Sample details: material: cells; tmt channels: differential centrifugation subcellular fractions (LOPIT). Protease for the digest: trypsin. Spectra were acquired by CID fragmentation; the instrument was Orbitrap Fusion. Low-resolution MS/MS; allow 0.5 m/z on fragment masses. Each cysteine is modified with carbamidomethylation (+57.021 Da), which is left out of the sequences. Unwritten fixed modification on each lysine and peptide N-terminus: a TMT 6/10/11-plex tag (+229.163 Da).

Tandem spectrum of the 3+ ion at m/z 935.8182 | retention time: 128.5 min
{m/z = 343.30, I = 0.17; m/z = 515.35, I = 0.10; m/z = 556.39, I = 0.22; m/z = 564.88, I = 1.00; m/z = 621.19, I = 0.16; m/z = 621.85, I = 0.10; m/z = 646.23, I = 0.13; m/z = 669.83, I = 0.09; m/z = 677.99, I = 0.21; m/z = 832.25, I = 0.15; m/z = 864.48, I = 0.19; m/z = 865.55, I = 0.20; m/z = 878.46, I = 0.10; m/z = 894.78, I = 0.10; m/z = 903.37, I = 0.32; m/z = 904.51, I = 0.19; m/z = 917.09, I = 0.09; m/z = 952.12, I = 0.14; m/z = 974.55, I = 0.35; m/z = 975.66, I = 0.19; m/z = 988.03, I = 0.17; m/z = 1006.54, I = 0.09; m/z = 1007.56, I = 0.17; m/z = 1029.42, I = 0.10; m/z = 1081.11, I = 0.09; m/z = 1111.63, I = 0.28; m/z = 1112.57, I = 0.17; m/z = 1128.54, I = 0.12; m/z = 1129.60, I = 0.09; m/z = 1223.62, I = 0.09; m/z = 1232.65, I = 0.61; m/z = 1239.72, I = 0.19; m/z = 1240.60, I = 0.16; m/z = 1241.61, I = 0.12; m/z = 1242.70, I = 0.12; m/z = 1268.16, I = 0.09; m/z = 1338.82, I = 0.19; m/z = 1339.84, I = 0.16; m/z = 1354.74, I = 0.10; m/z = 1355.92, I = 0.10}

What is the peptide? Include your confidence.
1. DSPEQENVLLIVQHAAWSTDAPR - near certain, 99%

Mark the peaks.
y3 343.30, y10^2+ 556.39, b8^2+ 564.88, y6 646.23, y12^2+ 669.83, y7 832.25, y8 903.37, y8 isotope 904.51, b15^2+ 952.12, y9 974.55, y9 isotope 975.66, b7 1029.42, y10 1111.63, y10 isotope 1112.57, b8 1128.54, b8 isotope 1129.60, y11 1239.72, y11 isotope 1240.60, y12 1338.82, y12 isotope 1339.84, b10 1354.74, b10 isotope 1355.92

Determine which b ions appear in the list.
b7, b8, b10 and b15.

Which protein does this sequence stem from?
Scavenger mRNA decapping enzyme (PAPYR_3683, A0ABQ8UPB1), residues 54 to 76.

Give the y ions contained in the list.
y3, y6, y7, y8, y9, y10, y11 and y12.

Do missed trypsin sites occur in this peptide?
None present.